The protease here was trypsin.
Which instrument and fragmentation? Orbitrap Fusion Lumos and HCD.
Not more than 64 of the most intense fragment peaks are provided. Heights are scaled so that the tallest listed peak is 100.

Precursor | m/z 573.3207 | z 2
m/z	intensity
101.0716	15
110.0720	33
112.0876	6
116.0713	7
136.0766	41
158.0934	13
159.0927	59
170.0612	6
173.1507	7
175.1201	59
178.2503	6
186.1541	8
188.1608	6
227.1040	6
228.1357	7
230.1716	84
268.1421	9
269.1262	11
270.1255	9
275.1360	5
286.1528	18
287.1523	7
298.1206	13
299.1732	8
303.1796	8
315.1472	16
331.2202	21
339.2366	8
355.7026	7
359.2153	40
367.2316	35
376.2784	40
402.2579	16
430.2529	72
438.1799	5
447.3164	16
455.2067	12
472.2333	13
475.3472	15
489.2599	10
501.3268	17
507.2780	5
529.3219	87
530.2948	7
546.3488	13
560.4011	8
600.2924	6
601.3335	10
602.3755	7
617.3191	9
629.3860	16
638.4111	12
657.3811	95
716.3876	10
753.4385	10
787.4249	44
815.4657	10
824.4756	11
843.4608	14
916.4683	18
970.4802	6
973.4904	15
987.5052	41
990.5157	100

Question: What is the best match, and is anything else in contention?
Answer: [TMT6plex]-EAVQWQR
Confidence: almost certain, 99%

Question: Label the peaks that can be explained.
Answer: {"y1": 175.12, "y2": 303.18, "y3": 489.26, "y4": 617.32, "y5": 716.39, "y6": 787.42, "b1": 359.22, "b2": 430.25, "b3": 529.32, "b4": 657.38, "b5": 843.46, "y1-NH3": 158.09, "y2-NH3": 286.15, "y3-NH3": 472.23, "y4-NH3": 600.29, "a1": 331.22, "a2": 402.26, "a3": 501.33, "a4": 629.39, "a5": 815.47, "internal-VQ": 228.14, "internal-QW-CO": 287.15, "internal-AVQ": 299.17, "internal-QW": 315.15, "immonium Q": 101.07, "immonium R-NH3": 112.09, "immonium W": 159.09, "whole tag": 230.17}

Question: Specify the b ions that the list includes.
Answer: b1, b2, b3, b4 and b5.

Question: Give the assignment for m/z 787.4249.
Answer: m/z 787.4249 is y6: the last 6 residues (AVQWQR), charge 1+.

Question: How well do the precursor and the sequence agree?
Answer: Calculated m/z: 573.3169; error: +6.7 ppm.

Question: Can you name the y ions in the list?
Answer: y1, y2, y3, y4, y5 and y6.